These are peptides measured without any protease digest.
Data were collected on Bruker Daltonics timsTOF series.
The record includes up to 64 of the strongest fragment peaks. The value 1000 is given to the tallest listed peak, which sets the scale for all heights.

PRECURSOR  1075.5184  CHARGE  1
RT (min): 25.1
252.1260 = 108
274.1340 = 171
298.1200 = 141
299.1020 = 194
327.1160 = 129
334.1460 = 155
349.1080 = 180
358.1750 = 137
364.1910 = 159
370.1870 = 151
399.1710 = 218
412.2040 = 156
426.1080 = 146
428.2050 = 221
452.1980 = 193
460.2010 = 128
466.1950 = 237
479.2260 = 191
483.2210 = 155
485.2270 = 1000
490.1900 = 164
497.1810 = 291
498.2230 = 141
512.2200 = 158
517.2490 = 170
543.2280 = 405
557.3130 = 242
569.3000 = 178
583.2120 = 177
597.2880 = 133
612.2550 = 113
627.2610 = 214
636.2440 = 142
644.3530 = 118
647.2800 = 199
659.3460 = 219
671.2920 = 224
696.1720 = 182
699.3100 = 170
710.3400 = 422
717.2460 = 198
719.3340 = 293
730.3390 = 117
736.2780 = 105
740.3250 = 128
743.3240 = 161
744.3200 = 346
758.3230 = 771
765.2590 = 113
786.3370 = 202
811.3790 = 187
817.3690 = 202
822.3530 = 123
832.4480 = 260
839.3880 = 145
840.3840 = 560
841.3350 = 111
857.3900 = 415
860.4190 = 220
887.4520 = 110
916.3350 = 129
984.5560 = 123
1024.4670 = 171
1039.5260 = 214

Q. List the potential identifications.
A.
1. NEIQGESVSL - 99%

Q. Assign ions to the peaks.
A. b4 at 485.2270, b7 at 758.3230, b8 at 857.3900, y7 at 719.3340, y8 at 832.4480, b6 at 671.2920, EIQG internal at 428.2050, SVS internal at 274.1340, b8-18 at 839.3880, b7-18 at 740.3250, a7 at 730.3390